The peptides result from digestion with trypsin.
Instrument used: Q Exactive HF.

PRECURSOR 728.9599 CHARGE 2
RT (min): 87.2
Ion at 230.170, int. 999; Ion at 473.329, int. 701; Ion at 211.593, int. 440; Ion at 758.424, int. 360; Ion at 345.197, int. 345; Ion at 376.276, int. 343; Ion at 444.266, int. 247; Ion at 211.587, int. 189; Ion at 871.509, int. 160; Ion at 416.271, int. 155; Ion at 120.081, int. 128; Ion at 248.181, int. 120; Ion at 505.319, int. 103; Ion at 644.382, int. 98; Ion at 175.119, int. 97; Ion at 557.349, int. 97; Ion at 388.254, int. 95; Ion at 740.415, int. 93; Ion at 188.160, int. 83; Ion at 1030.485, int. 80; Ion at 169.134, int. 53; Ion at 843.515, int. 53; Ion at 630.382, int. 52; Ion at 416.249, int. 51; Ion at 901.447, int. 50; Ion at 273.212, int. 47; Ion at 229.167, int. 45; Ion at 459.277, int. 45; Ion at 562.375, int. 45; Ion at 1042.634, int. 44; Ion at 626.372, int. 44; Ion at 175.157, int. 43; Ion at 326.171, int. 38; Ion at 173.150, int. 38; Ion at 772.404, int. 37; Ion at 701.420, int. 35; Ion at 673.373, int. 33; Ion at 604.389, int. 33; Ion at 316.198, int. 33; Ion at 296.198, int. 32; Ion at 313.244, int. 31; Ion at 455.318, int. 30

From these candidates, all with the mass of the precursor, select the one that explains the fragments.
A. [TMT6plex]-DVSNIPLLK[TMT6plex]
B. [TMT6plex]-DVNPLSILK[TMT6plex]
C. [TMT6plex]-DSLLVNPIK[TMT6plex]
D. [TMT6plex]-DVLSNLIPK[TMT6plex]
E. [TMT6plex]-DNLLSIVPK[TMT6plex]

D

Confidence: very high, 99%
Explained peaks: 376.276 -> y1 | 473.329 -> y2 | 345.197 -> b1 | 444.266 -> b2 | 557.349 -> b3 | 644.382 -> b4 | 758.424 -> b5 | 871.509 -> b6 | 455.318 -> y2-18 | 626.372 -> b4-18 | 740.415 -> b5-18 | 416.271 -> a2 | 843.515 -> a6 | 230.170 -> whole tag